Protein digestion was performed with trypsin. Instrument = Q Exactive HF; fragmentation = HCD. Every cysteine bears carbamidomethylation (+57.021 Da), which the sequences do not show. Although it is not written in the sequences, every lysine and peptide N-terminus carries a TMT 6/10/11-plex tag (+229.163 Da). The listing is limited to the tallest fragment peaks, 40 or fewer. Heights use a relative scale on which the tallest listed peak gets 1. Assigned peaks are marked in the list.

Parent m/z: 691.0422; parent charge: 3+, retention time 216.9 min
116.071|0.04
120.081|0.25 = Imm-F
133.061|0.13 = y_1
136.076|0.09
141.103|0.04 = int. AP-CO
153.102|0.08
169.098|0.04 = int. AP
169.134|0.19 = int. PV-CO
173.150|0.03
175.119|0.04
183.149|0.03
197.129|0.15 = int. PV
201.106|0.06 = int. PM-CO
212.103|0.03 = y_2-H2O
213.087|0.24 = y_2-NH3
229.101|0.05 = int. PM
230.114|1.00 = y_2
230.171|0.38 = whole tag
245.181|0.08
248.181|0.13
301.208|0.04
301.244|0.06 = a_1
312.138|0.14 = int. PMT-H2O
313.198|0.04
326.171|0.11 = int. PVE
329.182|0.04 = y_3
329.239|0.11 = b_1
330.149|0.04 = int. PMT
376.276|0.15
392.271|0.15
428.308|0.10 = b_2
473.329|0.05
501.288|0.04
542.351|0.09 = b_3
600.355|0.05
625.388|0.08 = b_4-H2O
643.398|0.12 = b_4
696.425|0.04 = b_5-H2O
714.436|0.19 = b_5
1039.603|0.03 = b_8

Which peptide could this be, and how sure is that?
VVNTAPVEFPMTAGVVPN
Assignment confidence: 99%